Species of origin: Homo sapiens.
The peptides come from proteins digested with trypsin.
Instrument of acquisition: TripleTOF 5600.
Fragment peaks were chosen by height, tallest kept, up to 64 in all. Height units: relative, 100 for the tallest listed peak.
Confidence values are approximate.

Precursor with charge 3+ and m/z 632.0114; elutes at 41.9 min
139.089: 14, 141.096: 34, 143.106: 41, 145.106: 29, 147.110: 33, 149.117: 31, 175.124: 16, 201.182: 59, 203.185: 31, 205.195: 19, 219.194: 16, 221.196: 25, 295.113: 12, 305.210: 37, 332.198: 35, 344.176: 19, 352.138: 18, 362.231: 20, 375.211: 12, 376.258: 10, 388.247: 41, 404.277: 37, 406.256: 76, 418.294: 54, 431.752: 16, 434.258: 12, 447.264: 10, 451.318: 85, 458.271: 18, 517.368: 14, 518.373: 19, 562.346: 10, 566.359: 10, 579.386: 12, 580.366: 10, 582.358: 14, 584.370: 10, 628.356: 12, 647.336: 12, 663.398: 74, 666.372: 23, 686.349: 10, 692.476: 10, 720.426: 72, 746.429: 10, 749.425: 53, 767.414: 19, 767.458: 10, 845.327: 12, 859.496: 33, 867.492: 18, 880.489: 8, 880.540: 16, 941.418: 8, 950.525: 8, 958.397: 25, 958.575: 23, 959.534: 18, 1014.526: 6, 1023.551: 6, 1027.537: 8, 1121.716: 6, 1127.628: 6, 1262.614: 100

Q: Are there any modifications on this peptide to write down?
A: Yes, specifically an iTRAQ 8-plex tag on the N-terminus, oxidation on M6 and an iTRAQ 8-plex tag on K11.

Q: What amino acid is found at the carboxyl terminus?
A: K (lysine).

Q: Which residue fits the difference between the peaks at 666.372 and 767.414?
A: Here the gap is 101.042, a match for threonine (T) with its residue mass of 101.048.

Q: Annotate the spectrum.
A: y_1 +K[iTRAQ8plex] (451.318) | y_3 +PD (663.398) | y_3++ (332.198) | y_4 +G (720.426) | y_5 +F (867.492) | y_6 +M[Oxidation] (1014.526) | y_7 +I (1127.628) | b_1 +[iTRAQ8plex]-T (406.256) | b_3 +PY (666.372) | b_4 +T (767.414) | b_6 +IM[Oxidation] (1027.537) | y_6-CH4SO (950.525) | b_4-H2O (749.425)

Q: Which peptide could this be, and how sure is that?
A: [iTRAQ8plex]-TPYTIM[Oxidation]FGPDK[iTRAQ8plex] (0.99)

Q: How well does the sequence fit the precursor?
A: theoretical_mz=632.0129; error=-2.3 ppm.